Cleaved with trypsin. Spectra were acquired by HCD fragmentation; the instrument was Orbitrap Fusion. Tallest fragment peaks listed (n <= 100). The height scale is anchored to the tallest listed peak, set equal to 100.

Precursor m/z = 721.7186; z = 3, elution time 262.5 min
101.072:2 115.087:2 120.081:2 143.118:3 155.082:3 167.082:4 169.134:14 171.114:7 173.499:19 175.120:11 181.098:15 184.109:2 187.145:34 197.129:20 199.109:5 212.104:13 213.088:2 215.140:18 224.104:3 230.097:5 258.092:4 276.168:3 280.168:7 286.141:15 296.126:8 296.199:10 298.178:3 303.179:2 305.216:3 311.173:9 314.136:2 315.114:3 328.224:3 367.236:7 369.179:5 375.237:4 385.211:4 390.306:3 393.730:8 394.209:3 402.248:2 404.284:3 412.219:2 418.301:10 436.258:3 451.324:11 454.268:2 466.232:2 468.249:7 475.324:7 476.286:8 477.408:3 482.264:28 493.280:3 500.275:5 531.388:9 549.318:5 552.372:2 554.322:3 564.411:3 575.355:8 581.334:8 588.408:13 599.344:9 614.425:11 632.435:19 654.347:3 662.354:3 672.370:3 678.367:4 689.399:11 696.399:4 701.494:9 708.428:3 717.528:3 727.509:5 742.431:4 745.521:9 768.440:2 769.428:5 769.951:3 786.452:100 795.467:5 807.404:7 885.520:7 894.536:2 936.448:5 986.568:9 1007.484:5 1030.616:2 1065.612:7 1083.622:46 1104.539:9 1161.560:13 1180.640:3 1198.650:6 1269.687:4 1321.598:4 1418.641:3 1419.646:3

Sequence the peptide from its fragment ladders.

The precursor's neutral mass is 2162.134 Da, given m/z 721.7186 and charge 3+.

y ladder (C-terminus first), start = water + proton (19.018):
y1 175.120: +156.102 = R
y2 303.179: +128.059 = Q
y3 402.248: +99.069 = V
y4 549.318: +147.070 = F
y5 678.367: +129.049 = E
y6 807.404: +129.037 = E
y7 936.448: +129.044 = E
y8 1007.484: +71.036 = A
y9 1104.539: +97.055 = P
y10 1161.560: +57.021 = G
y11 1321.598: +160.038 = C(+57.02)
y12 1418.641: +97.043 = P
From: last y ion; to: whole peptide (MH+); difference: 744.50 = a stretch of undetermined residues

The b series is read from the N-terminus and starts from a proton (1.007):
b1 418.301: +417.294 = L/I with the terminal +304.21
b2 531.388: +113.087 = L/I
b3 632.435: +101.047 = T
b4 745.521: +113.086 = L/I

The peptide that matches is [+304.2071]-LLTLPC[+57.0215]GPAEEEFVQR, with a calculated mass of 2162.137 Da. The mass differences alone cannot distinguish L from I.

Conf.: 0.99
Fragment annotation: y1 (175.120), y2 (303.179), y3 (402.248), y4 (549.318), y5 (678.367), y6 (807.404), y7 (936.448), y8 (1007.484), y9 (1104.539), y10 (1161.560), y11 (1321.598), y12 (1418.641), b1 (418.301), b2 (531.388), b3 (632.435), b4 (745.521), b3-H2O (614.425), b4-H2O (727.509), a1 (390.306), a4 (717.528), Imm-Q (101.072), Imm-F (120.081), whole tag (305.216), y12 iso1 (1419.646)
Further peaks fit a co-eluting peptide: [+304.2071]-VAILVDDMADTC[+57.0215]GTIC[+57.0215]HAADK[+304.2071], charge 4, m/z 721.87; its peaks: y1 (451.324), b2 (475.324), b3 (588.408), b4 (701.494), y4 (708.428), b7 (1030.616)